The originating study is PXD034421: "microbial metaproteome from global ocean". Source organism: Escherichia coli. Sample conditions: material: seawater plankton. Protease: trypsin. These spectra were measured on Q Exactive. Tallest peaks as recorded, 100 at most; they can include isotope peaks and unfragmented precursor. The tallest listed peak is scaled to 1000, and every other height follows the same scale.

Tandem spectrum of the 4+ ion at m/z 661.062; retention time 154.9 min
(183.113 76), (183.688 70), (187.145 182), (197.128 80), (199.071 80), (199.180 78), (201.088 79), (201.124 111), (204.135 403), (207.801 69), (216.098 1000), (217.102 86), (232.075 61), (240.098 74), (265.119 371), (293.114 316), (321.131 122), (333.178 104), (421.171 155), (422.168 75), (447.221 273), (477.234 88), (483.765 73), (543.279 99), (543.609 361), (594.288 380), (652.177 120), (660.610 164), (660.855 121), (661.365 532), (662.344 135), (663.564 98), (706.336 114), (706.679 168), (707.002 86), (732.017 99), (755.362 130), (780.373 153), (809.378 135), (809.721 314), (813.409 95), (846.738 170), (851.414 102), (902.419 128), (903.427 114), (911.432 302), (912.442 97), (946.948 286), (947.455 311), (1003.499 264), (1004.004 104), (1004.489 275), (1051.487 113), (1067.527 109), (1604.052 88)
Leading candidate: SQYEQLAEQNRKDAEAWFNEK[Carbamidomethyl]
Assignment confidence: low, 45%
Not ruled out: SQYEQLAEQNRKDAEAWFNE[Carbamidomethyl]K, very low, 30%
Too few site-determining ions to place the modification firmly.
Observed mass: 2640.219 Da
What each peak is under the best match: 204.135 -> y1 | 333.178 -> y2 | 447.221 -> y3 | 594.288 -> y4 | 780.373 -> y5 | 851.414 -> y6 | 1051.487 -> y8 | 911.432 -> y14^2 | 946.948 -> y15^2 | 1003.499 -> y16^2 | 1067.527 -> y17^2 | 809.378 -> y19^3 | 216.098 -> b2 | 902.419 -> y14-H2O^2 | 199.071 -> b2-NH3 | 201.088 -> int(AE) | 265.119 -> int(YE-CO) | 293.114 -> int(YE) | 421.171 -> int(QYE) | 217.102 -> b2+i | 947.455 -> y15^2+i | 1004.004 -> y16^2+i